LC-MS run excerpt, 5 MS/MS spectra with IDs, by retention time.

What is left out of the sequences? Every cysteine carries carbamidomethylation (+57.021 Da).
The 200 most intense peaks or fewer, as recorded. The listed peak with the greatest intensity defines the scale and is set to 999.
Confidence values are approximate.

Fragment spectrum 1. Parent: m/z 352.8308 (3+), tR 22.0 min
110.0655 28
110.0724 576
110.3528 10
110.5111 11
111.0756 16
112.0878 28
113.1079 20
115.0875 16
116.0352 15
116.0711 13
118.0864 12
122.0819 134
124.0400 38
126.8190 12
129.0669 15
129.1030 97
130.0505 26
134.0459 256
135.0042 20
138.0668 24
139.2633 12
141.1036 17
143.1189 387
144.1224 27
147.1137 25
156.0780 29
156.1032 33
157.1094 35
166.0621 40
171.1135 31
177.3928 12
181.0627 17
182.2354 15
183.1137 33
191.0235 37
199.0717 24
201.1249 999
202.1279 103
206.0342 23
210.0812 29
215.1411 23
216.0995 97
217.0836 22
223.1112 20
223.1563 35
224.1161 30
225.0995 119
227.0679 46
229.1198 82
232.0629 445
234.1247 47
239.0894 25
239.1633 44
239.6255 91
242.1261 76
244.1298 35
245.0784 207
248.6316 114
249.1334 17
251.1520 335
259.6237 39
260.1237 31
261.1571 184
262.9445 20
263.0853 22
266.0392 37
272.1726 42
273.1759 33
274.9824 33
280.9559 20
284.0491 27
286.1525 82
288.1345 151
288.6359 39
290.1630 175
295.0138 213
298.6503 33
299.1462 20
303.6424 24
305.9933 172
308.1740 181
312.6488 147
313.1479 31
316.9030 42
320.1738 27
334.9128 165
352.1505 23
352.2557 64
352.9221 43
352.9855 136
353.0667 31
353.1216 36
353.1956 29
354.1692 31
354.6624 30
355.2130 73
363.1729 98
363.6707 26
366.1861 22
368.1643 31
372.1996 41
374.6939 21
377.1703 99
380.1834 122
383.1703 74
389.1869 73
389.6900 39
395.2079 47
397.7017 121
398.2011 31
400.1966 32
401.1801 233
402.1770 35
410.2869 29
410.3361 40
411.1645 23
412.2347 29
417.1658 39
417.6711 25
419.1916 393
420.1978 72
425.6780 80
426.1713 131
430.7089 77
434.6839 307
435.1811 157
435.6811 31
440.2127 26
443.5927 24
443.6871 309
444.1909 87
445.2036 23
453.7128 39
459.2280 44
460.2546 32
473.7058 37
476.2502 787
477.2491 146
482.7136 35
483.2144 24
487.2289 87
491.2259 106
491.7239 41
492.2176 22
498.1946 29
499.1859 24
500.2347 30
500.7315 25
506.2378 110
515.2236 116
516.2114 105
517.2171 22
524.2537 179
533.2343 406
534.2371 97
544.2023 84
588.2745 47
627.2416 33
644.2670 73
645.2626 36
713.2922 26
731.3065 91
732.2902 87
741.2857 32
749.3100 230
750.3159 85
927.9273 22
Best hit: GLHSENRED (prob. 0.99)
Elemental formula: C41H65N15O18
Precursor mass error: +7.0 ppm
Share of listed intensity explained: 45%
Assignments: 134.0459: y1; 263.0853: y2; 419.1916: y3; 533.2343: y4; 749.3100: y6; 443.6871: y7++; 500.2347: y8++; 171.1135: b2; 308.1740: b3; 395.2079: b4; 524.2537: b5; 397.7017: b7++; 116.0352: y1-H2O; 245.0784: y2-H2O; 401.1801: y3-H2O; 515.2236: y4-H2O; 516.2114: y4-NH3; 644.2670: y5-H2O; 731.3065: y6-H2O; 732.2902: y6-NH3; 434.6839: y7-H2O++; 491.2259: y8-H2O++; 290.1630: b3-H2O; 506.2378: b5-H2O; 389.1869: b7-NH3++; 453.7128: b8-NH3++; 143.1189: a2; 199.0717: int. SE-H2O; 217.0836: int. SE; 223.1563: int. LH-CO; 225.0995: int. HS; 251.1520: int. LH; 286.1525: int. RE; 400.1966: int. ENR; 487.2289: int. SENR; 110.0724: Imm-H; 112.0878: Imm-R-NH3; 111.0756: Imm-H isotope; 144.1224: a2 isotope; 389.6900: b7-NH3++ isotope; 398.2011: b7++ isotope; 420.1978: y3 isotope; 435.1811: y7-H2O++ isotope; 435.6811: y7-H2O++ 2nd isotope; 444.1909: y7++ isotope; 491.7239: y8-H2O++ isotope; 500.7315: y8++ isotope; 517.2171: y4-NH3 isotope; 534.2371: y4 isotope; 750.3159: y6 isotope

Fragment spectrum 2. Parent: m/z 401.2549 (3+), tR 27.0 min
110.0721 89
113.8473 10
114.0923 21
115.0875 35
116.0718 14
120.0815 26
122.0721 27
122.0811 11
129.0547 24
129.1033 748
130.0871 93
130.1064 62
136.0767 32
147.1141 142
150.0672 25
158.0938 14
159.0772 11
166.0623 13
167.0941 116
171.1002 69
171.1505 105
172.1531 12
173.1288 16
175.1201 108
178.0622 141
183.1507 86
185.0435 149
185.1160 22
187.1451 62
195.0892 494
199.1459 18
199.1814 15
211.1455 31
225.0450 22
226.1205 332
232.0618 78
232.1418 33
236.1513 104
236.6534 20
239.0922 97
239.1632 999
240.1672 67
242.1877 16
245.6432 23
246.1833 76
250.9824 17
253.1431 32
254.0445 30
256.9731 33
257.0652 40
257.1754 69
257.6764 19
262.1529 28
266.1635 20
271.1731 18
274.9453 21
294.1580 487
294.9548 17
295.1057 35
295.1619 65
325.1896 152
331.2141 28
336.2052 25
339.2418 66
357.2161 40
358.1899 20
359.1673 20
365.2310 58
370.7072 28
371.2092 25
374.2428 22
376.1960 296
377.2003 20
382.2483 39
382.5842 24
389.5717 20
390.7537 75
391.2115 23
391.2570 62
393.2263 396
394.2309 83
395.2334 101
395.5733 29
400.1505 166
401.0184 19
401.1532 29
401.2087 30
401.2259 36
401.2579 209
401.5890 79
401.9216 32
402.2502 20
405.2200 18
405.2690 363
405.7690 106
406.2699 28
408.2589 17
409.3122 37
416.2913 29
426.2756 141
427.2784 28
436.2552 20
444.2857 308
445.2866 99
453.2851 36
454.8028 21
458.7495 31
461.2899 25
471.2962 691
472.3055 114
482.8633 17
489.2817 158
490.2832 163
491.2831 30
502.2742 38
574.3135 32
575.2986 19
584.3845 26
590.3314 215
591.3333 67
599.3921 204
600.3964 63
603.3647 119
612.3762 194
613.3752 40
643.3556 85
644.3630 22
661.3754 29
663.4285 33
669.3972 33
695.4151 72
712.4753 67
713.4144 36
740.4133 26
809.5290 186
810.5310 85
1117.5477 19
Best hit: GHVVPIKPQVK (prob. 0.99)
Elemental formula: C56H96N16O13
Precursor mass error: +7.1 ppm
Share of listed intensity explained: 49%
Assignments: 147.1141: y1; 246.1833: y2; 374.2428: y3; 471.2962: y4; 236.1513: y4++; 599.3921: y5; 712.4753: y6; 809.5290: y7; 405.2690: y7++; 454.8028: y8++; 382.2483: y10+++; 195.0892: b2; 294.1580: b3; 393.2263: b4; 490.2832: b5; 245.6432: b5++; 603.3647: b6; 129.1033: y1-H2O; 130.0871: y1-NH3; 357.2161: y3-NH3; 453.2851: y4-H2O; 167.0941: a2; 266.1635: a3; 365.2310: a4; 401.2579: precursor+++; 325.1896: int. PQV; 336.2052: int. HVV; 339.2418: int. PIK; 663.4285: int. PIKPQV; 110.0721: Imm-H; 130.1064: y1-H2O isotope; 236.6534: y4++ isotope; 295.1619: b3 isotope; 382.5842: y10+++ isotope; 394.2309: b4 isotope; 401.5890: precursor+++ isotope; 401.9216: precursor+++ 2nd isotope; 405.7690: y7++ isotope; 406.2699: y7++ 2nd isotope; 491.2831: b5 isotope; 600.3964: y5 isotope; 810.5310: y7 isotope

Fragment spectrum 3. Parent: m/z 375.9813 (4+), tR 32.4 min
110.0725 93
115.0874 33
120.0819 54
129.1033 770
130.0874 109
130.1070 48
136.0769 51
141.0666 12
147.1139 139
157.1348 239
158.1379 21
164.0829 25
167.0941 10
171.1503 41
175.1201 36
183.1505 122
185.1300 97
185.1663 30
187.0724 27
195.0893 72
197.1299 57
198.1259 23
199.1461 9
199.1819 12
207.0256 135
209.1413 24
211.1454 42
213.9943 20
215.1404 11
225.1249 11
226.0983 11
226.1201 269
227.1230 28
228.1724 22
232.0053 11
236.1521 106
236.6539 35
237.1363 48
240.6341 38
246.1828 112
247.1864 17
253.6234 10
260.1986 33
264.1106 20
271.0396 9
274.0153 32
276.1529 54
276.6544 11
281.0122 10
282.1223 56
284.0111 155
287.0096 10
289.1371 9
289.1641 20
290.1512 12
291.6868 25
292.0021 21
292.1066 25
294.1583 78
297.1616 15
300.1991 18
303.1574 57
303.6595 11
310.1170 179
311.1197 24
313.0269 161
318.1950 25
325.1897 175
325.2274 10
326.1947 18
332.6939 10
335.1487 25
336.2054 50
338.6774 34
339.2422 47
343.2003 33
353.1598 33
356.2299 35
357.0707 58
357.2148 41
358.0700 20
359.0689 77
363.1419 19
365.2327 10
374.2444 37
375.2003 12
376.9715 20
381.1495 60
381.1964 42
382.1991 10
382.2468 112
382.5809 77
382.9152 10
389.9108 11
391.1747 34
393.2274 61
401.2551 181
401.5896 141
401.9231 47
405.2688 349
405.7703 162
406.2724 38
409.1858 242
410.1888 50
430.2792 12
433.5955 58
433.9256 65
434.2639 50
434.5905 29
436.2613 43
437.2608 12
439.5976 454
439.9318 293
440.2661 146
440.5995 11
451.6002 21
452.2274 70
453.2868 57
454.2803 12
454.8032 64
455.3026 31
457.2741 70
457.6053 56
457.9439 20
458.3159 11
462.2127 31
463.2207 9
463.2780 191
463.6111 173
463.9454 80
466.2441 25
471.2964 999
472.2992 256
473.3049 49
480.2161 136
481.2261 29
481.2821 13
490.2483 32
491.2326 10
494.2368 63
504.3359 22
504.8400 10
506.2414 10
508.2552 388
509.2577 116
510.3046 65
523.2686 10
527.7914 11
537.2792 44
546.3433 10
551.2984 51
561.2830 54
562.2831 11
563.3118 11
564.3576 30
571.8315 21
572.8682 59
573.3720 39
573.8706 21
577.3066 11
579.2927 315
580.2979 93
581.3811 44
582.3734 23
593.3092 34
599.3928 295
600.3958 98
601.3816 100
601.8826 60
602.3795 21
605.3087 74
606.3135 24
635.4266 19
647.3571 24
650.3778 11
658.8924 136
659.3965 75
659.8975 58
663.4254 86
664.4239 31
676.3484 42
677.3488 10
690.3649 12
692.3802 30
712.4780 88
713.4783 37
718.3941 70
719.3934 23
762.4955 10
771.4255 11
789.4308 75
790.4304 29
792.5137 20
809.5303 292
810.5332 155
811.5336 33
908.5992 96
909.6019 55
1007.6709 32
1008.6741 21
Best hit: LAN[+0.9840]GHVVPIKPQVK (prob. 0.99)
Elemental formula: C69H117N19O18
Precursor mass error: +9.1 ppm
Share of listed intensity explained: 70%
Assignments: 147.1139: y1; 246.1828: y2; 374.2444: y3; 471.2964: y4; 236.1521: y4++; 599.3928: y5; 300.1991: y5++; 712.4780: y6; 809.5303: y7; 405.2688: y7++; 908.5992: y8; 454.8032: y8++; 1007.6709: y9; 504.3359: y9++; 572.8682: y10++; 382.2468: y10+++; 601.3816: y11++; 401.2551: y11+++; 658.8924: y12++; 439.5976: y12+++; 463.2780: y13+++; 185.1300: b2; 494.2368: b5; 593.3092: b6; 297.1616: b6++; 692.3802: b7; 789.4308: b8; 129.1033: y1-H2O; 130.0874: y1-NH3; 228.1724: y2-H2O; 356.2299: y3-H2O; 357.2148: y3-NH3; 453.2868: y4-H2O; 291.6868: y5-NH3++; 564.3576: y10-NH3++; 650.3778: y12-NH3++; 771.4255: b8-H2O; 157.1348: a2; 466.2441: a5; 167.0941: int. GH-CO; 171.1503: int. VV-CO; 183.1505: int. PI-CO; 187.0724: int. AN[+0.9840]; 195.0893: int. GH; 197.1299: int. VP; 198.1259: int. PQ-CO; 199.1461: int. VV; 209.1413: int. HV-CO; 211.1454: int. PI; 226.1201: int. PQ; 237.1363: int. HV; 294.1583: int. GHV; 310.1170: int. N[+0.9840]GH; 325.1897: int. PQV; 336.2054: int. HVV; 339.2422: int. PIK; 393.2274: int. GHVV; 409.1858: int. N[+0.9840]GHV; 663.4254: int. PIKPQV; 110.0725: Imm-H; 130.1070: y1-H2O isotope; 158.1379: a2 isotope; 227.1230: int. PQ isotope; 236.6539: y4++ isotope; 247.1864: y2 isotope; 311.1197: int. N[+0.9840]GH isotope; 326.1947: int. PQV isotope; 382.5809: y10+++ isotope; 382.9152: y10+++ 2nd isotope; 401.5896: y11+++ isotope; 401.9231: y11+++ 2nd isotope; 405.7703: y7++ isotope; 406.2724: y7++ 2nd isotope; 410.1888: int. N[+0.9840]GHV isotope; 439.9318: y12+++ isotope; 440.2661: y12+++ 2nd isotope; 440.5995: y12+++ 3rd isotope; 455.3026: y8++ isotope; 463.6111: y13+++ isotope; 463.9454: y13+++ 2nd isotope; 472.2992: y4 isotope; 473.3049: y4 2nd isotope; 504.8400: y9++ isotope; 573.3720: y10++ isotope; 573.8706: y10++ 2nd isotope; 600.3958: y5 isotope; 601.8826: y11++ isotope; 602.3795: y11++ 2nd isotope; 659.3965: y12++ isotope; 659.8975: y12++ 2nd isotope; 664.4239: int. PIKPQV isotope; 713.4783: y6 isotope; 790.4304: b8 isotope; 810.5332: y7 isotope; 811.5336: y7 2nd isotope; 909.6019: y8 isotope; 1008.6741: y9 isotope

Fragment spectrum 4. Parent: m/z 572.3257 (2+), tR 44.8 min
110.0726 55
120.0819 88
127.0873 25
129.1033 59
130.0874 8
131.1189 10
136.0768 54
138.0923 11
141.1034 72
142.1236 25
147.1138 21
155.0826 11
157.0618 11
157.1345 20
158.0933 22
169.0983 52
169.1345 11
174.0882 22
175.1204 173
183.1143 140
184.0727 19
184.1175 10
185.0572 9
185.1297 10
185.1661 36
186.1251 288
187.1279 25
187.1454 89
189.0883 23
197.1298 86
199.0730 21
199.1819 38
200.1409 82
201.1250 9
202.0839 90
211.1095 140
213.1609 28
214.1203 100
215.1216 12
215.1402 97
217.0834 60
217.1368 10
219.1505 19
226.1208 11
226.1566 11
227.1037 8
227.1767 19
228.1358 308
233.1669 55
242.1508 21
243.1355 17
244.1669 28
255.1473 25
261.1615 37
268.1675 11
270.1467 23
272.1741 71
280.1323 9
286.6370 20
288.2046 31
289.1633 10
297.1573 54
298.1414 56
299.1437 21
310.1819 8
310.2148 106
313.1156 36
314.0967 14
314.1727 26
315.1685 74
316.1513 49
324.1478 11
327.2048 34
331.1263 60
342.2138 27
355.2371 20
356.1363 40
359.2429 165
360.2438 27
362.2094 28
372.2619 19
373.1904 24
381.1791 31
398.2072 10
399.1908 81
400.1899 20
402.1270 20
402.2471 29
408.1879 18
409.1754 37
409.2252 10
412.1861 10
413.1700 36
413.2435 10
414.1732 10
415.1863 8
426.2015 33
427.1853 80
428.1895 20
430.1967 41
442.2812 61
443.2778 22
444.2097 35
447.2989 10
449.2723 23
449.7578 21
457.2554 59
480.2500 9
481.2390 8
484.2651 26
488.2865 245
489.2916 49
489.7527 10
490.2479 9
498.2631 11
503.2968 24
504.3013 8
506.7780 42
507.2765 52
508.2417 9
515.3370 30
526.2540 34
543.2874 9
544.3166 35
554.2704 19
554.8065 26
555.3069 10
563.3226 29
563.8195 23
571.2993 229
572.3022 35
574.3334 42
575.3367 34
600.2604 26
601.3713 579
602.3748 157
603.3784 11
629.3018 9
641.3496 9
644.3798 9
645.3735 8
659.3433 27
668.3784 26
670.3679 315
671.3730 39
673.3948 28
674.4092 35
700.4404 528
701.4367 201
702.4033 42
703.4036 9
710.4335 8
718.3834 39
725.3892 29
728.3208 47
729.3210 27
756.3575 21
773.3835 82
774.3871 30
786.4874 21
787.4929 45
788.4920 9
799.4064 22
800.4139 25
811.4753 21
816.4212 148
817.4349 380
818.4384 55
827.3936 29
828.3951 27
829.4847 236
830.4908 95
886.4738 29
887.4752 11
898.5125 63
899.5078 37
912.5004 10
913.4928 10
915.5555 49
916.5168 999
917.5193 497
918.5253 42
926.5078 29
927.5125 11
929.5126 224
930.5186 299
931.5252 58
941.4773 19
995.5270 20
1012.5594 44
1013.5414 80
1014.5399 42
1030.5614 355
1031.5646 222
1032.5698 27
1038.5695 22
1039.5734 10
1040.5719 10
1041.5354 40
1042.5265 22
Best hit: INSEVLEAIR (prob. 0.99)
Elemental formula: C49H86N14O17
Precursor mass error: +6.4 ppm
Share of listed intensity explained: 53%
Assignments: 175.1204: y1; 288.2046: y2; 359.2429: y3; 488.2865: y4; 601.3713: y5; 700.4404: y6; 829.4847: y7; 916.5168: y8; 1030.5614: y9; 228.1358: b2; 315.1685: b3; 444.2097: b4; 158.0933: y1-NH3; 342.2138: y3-NH3; 811.4753: y7-H2O; 898.5125: y8-H2O; 449.7578: y8-H2O++; 1012.5594: y9-H2O; 1013.5414: y9-NH3; 506.7780: y9-H2O++; 211.1095: b2-NH3; 297.1573: b3-H2O; 298.1414: b3-NH3; 426.2015: b4-H2O; 427.1853: b4-NH3; 526.2540: b5-NH3; 200.1409: a2; 563.3226: precursor-H2O++; 157.1345: int. AI-CO; 174.0882: int. NS-CO; 184.0727: int. NS-H2O; 185.1297: int. AI; 185.1661: int. VL-CO; 189.0883: int. SE-CO; 199.0730: int. SE-H2O; 202.0839: int. NS; 213.1609: int. VL; 215.1402: int. LE-CO; 217.0834: int. SE; 243.1355: int. LE; 313.1156: int. NSE-H2O; 314.1727: int. LEA; 316.1513: int. SEV; 331.1263: int. NSE; 413.2435: int. VLEA; 430.1967: int. NSEV; 299.1437: b3-NH3 isotope; 360.2438: y3 isotope; 428.1895: b4-NH3 isotope; 489.2916: y4 isotope; 507.2765: y9-H2O++ isotope; 563.8195: precursor-H2O++ isotope; 602.3748: y5 isotope; 603.3784: y5 2nd isotope; 830.4908: y7 isotope; 899.5078: y8-H2O isotope; 917.5193: y8 isotope; 918.5253: y8 2nd isotope; 1014.5399: y9-NH3 isotope; 1031.5646: y9 isotope; 1032.5698: y9 2nd isotope

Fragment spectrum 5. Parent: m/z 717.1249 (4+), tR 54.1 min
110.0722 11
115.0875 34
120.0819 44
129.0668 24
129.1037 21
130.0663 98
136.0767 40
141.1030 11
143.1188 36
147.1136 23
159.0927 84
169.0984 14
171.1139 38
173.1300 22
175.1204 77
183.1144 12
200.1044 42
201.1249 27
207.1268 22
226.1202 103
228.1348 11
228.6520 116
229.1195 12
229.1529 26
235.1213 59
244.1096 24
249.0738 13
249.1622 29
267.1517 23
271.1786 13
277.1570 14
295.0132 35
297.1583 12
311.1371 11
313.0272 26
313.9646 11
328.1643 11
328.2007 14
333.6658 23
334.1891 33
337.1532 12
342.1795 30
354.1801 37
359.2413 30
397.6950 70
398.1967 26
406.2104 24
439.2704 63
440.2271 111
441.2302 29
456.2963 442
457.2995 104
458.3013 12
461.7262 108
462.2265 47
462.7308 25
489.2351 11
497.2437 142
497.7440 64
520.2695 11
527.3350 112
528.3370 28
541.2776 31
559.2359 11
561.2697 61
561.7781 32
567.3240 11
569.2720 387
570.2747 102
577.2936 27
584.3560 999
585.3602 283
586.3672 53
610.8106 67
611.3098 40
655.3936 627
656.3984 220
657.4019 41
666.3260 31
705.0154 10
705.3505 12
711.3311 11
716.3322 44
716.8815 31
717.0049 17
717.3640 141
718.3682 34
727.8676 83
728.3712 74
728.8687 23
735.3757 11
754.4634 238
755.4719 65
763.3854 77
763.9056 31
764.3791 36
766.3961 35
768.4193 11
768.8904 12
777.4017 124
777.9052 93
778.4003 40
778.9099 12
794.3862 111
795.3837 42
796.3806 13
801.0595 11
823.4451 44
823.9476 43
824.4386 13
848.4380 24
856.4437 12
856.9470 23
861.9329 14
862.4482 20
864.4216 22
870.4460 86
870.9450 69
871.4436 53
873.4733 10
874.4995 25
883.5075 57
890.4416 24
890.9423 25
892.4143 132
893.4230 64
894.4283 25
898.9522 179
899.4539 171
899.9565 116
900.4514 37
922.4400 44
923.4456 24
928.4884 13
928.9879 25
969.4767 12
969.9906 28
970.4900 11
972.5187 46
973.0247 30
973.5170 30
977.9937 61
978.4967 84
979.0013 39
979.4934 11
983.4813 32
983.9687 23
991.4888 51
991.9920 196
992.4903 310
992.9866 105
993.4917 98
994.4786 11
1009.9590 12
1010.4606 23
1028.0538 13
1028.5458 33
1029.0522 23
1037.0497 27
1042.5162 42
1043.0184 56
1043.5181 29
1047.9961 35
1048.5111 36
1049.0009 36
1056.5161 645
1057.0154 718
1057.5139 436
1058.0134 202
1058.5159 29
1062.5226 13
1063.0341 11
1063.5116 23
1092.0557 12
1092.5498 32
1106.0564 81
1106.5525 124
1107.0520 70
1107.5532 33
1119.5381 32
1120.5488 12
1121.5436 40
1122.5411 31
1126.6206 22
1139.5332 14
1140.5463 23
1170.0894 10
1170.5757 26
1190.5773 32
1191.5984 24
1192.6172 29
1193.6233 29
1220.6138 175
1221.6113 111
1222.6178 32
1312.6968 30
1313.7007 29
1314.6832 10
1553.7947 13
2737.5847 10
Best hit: RAPDEPQQAQVPHVWGWEVAGAPALR (prob. 0.99)
Elemental formula: C129H193N39O36
Precursor mass error: +8.2 ppm
Share of listed intensity explained: 82%
Assignments: 175.1204: y1; 359.2413: y3; 456.2963: y4; 228.6520: y4++; 527.3350: y5; 584.3560: y6; 655.3936: y7; 328.2007: y7++; 754.4634: y8; 883.5075: y9; 1126.6206: y11; 1312.6968: y12; 823.4451: y15++; 972.5187: y18++; 440.2271: b4; 569.2720: b5; 666.3260: b6; 333.6658: b6++; 794.3862: b7; 397.6950: b7++; 922.4400: b8; 461.7262: b8++; 497.2437: b9++; 1121.5436: b10; 561.2697: b10++; 1220.6138: b11; 610.8106: b11++; 727.8676: b13++; 1553.7947: b14; 777.4017: b14++; 870.4460: b15++; 898.9522: b16++; 991.9920: b17++; 1056.5161: b18++; 1106.0564: b19++; 1170.0894: b21++; 271.1786: y2-NH3; 439.2704: y4-NH3; 567.3240: y6-NH3; 928.4884: y17-NH3++; 768.8904: b14-NH3++; 861.9329: b15-NH3++; 890.4416: b16-NH3++; 983.4813: b17-NH3++; 1047.9961: b18-NH3++; 541.2776: a5; 766.3961: a7; 1192.6172: a11; 129.0668: int. AG; 141.1030: int. AP-CO; 143.1188: int. VA-CO; 169.0984: int. AP; 171.1139: int. VA; 200.1044: int. QA; 201.1249: int. EV-CO; 207.1268: int. PH-CO; 226.1202: int. PQ; 228.1348: int. QV; 229.1195: int. EV; 235.1213: int. PH; 244.1096: int. WG; 297.1583: int. AGAP; 328.1643: int. QQA; 334.1891: int. VPH; 354.1801: int. PQQ; 520.2695: int. PHVW; 559.2359: int. WGWE; 577.2936: int. PHVWG; 110.0722: Imm-H; 159.0927: Imm-W; 229.1529: y4++ isotope; 398.1967: b7++ isotope; 441.2302: b4 isotope; 457.2995: y4 isotope; 458.3013: y4 2nd isotope; 462.2265: b8++ isotope; 462.7308: b8++ 2nd isotope; 497.7440: b9++ isotope; 528.3370: y5 isotope; 570.2747: b5 isotope; 585.3602: y6 isotope; 586.3672: y6 2nd isotope; 611.3098: b11++ isotope; 656.3984: y7 isotope; 657.4019: y7 2nd isotope; 728.3712: b13++ isotope; 728.8687: b13++ 2nd isotope; 755.4719: y8 isotope; 777.9052: b14++ isotope; 778.4003: b14++ 2nd isotope; 795.3837: b7 isotope; 796.3806: b7 2nd isotope; 823.9476: y15++ isotope; 870.9450: b15++ isotope; 871.4436: b15++ 2nd isotope; 890.9423: b16-NH3++ isotope; 899.4539: b16++ isotope; 899.9565: b16++ 2nd isotope; 900.4514: b16++ 3rd isotope; 923.4456: b8 isotope; 928.9879: y17-NH3++ isotope; 973.0247: y18++ isotope; 992.4903: b17++ isotope; 992.9866: b17++ 2nd isotope; 993.4917: b17++ 3rd isotope; 1057.0154: b18++ isotope; 1057.5139: b18++ 2nd isotope; 1058.0134: b18++ 3rd isotope; 1106.5525: b19++ isotope; 1107.0520: b19++ 2nd isotope; 1107.5532: b19++ 3rd isotope; 1122.5411: b10 isotope; 1193.6233: a11 isotope; 1221.6113: b11 isotope; 1222.6178: b11 2nd isotope; 1313.7007: y12 isotope

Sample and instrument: Sample organism: Homo sapiens. For these spectra the fragmentation method was HCD.